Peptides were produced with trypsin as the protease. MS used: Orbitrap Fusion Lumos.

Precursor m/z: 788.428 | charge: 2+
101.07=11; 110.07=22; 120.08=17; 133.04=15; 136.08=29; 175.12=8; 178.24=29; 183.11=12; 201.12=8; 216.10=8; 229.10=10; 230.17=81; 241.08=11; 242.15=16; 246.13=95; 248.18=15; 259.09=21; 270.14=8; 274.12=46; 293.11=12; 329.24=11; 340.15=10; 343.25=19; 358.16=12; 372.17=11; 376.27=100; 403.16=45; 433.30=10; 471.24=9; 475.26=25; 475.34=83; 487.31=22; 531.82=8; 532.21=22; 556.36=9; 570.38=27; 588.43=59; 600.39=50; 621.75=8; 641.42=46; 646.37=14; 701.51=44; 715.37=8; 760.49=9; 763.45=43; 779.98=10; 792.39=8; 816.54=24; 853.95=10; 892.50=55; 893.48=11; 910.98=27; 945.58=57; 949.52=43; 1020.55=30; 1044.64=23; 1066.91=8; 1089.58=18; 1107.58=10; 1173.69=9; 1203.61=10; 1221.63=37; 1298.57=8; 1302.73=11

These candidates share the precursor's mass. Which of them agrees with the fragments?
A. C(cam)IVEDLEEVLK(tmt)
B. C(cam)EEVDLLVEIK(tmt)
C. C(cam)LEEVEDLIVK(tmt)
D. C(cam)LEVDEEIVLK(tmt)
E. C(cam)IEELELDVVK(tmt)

C(cam)LEEVEDLIVK(tmt), choice C. Matched b and y fragment ions: 4 for A, 1 for B, 12 for C, 7 for D and 8 for E.

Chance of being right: 99%
Explained peaks: a1 (133.04), whole tag (230.17), a2 (246.13), b2 (274.12), int EEV-H2O (340.15), int EEV (358.16), int LEE (372.17), y1 (376.27), b3 (403.16), int LEEV (471.24), y2 (475.34), b4 (532.21), y3 (588.43), y4 (701.51), y5 (816.54), y6 (945.58), y7 (1044.64), y8 (1173.69), y9 (1302.73)